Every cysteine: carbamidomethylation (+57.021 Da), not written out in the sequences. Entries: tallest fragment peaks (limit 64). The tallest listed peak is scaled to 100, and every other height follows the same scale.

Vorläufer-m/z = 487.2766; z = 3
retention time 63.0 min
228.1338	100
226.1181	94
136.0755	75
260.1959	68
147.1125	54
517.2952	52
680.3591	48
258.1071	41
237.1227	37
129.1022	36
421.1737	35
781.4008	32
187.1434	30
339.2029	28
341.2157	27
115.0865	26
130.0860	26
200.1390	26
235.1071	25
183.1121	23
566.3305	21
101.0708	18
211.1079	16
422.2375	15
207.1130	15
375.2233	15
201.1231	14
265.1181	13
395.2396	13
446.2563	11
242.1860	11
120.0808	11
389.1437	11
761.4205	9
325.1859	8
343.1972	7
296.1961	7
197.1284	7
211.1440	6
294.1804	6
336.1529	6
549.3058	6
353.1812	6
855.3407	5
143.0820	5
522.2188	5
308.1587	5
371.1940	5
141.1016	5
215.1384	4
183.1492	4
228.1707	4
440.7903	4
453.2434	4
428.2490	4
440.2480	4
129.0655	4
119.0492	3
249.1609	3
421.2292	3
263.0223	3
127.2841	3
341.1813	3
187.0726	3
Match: LNLPQITYAADIK
Estimated confidence: 0.99
PTMs: none; Chemical formula: C67H110N16O20; Explained intensity: 86%; Cleavages seen: 10 of 12; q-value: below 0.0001
Fragment annotation:
m/z 101.0708: Imm-Q
m/z 115.0865: AA-CO internal
m/z 129.1022: y1-H2O+
m/z 130.0860: y1-NH3+
m/z 136.0755: Imm-Y
m/z 143.0820: AA internal
m/z 147.1125: y1+
m/z 183.1492: LP-CO internal
m/z 187.0726: AD internal
m/z 187.1434: IT-CO internal
m/z 197.1284: IT-H2O internal
m/z 200.1390: a2+
m/z 207.1130: YA-CO internal
m/z 211.1079: b2-NH3+
m/z 211.1440: LP internal
m/z 215.1384: IT internal
m/z 226.1181: PQ internal
m/z 228.1338: b2+
m/z 235.1071: YA internal
m/z 237.1227: TY-CO internal
m/z 242.1860: y2-H2O+
m/z 258.1071: AAD internal
m/z 260.1959: y2+
m/z 265.1181: TY internal
m/z 325.1859: NLP internal
m/z 336.1529: TYA internal
m/z 339.2029: LPQ internal
m/z 341.2157: b3+
m/z 343.1972: QIT internal
m/z 371.1940: AADI internal
m/z 375.2233: y3+
m/z 421.1737: YAAD internal
m/z 428.2490: y4-H2O+
m/z 440.2480: PQIT internal
m/z 446.2563: y4+
m/z 453.2434: NLPQ internal
m/z 517.2952: y5+
m/z 549.3058: b5-NH3+
m/z 566.3305: b5+
m/z 680.3591: y6+
m/z 781.4008: y7+

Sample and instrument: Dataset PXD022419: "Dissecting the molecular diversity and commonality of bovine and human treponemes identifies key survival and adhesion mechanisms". Recorded for this sample: material: cell pellet. The sample was digested using trypsin. Data acquired on Q Exactive.